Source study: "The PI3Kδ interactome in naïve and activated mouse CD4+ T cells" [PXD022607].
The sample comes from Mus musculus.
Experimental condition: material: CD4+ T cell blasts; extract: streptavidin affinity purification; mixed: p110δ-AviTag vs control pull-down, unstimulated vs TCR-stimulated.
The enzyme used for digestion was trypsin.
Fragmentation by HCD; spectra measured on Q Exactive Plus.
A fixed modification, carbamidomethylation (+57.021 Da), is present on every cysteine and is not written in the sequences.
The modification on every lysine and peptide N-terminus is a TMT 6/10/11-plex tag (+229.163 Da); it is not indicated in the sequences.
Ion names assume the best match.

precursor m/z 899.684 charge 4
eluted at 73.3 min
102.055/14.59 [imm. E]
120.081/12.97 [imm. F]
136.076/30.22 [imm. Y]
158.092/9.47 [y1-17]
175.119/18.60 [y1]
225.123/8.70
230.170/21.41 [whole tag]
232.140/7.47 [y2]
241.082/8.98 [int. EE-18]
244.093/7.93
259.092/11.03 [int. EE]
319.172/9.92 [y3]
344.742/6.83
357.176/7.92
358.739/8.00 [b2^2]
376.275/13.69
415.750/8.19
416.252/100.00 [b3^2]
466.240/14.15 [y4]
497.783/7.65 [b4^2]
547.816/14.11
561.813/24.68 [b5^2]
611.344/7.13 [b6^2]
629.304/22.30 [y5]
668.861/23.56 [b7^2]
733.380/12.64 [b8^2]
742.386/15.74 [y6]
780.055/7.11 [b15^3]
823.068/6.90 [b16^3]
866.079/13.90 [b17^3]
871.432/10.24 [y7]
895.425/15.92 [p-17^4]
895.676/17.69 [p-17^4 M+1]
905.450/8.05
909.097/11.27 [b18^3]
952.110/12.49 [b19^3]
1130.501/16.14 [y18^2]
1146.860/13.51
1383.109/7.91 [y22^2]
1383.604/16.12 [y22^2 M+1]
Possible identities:
1. KEDYQVDELSREEEEEEEEIYFSGR - highly likely
Modifications: only the fixed ones | Chemical formula: C149[13C]8H237N35[15N]2O59 | Calculated mass: 3594.6891 Da | Matched intensity: 85% | Cleavages seen: 17 of 24 | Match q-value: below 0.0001 | Source protein: Condensin-2 complex subunit D3 (Ncapd3, Q6ZQK0) | Organism: Mus musculus | Precursor neutral mass: 3594.707 Da | Residues the ladder does not order: K1-E2, L9-E15